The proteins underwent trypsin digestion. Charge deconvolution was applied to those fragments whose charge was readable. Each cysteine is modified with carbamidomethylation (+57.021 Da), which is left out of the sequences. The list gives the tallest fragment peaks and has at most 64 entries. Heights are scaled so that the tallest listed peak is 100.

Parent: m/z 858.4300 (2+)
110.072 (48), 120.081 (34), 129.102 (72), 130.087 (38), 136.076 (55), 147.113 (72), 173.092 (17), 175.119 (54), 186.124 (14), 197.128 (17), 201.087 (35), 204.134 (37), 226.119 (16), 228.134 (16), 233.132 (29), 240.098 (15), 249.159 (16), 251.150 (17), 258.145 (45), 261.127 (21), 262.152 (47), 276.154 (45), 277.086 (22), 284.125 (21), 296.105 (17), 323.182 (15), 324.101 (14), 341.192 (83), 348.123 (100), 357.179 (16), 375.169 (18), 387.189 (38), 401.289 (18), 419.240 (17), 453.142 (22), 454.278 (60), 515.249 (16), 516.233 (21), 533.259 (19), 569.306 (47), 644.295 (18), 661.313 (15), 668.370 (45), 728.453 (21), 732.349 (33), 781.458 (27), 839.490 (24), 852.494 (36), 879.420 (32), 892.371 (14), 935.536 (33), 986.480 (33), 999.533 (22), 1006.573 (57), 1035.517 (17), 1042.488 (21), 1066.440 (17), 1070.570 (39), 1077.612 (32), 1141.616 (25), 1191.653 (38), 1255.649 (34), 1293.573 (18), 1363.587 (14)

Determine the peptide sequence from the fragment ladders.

Precursor neutral mass is 1714.845 Da (m/z 858.4300, charge state 2+).

y series read C-terminus first; origin at water plus a proton (19.018):
y1 147.113: +128.095 = K
y2 204.134: +57.021 = G
y3 341.192: +137.058 = H
y4 454.278: +113.086 = L/I
y5 569.306: +115.028 = D
y6 668.370: +99.064 = V
y7 781.458: +113.088 = L/I
y8 852.494: +71.036 = A
y9 999.533: +147.039 = M(+15.99)
y10 1070.570: +71.037 = A
y12 1255.649: +185.079 = a gap that could be A + N, or G + Q
Step from the last y ion to MH+: 460.20 = a gap (residues unknown)

b fragments, read from the N-terminus, starting with one proton (1.007):
b2 201.087: +200.080 = a gap that could be A + E
b3 348.123: +147.036 = M(+15.99)

Given the precursor mass, the b ion at 348.123 and the y ion at 1255.649 break bonds that are 113.09 apart: L/I

These steps get as far as [200.080]M[+15.9949]L[185.079]AM[+15.9949]ALVDLHGK, leaving the gaps open. I and L are not distinguished.

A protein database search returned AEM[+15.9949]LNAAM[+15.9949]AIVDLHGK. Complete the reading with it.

AE weighs 200.080, for the gap of 200.080.
NA weighs 185.080, for the gap of 185.079.
Its calculated mass is 1714.838 Da, and the precursor gives 1714.845.

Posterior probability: 99%
Peaks accounted for:
110.072	imm(H)
129.102	y_1-H2O
130.087	y_1-NH3
147.113	y_1
173.092	a_2
186.124	y_2-H2O
201.087	b_2
204.134	y_2
284.125	b_3-CH4SO
323.182	y_3-H2O
341.192	y_3
348.123	b_3
375.169	int(M[+15.9949]LN)
454.278	y_4
569.306	y_5
668.370	y_6
781.458	y_7
852.494	y_8
935.536	y_9-CH4SO
999.533	y_9
1006.573	y_10-CH4SO
1070.570	y_10
1077.612	y_11-CH4SO
1191.653	y_12-CH4SO
1255.649	y_12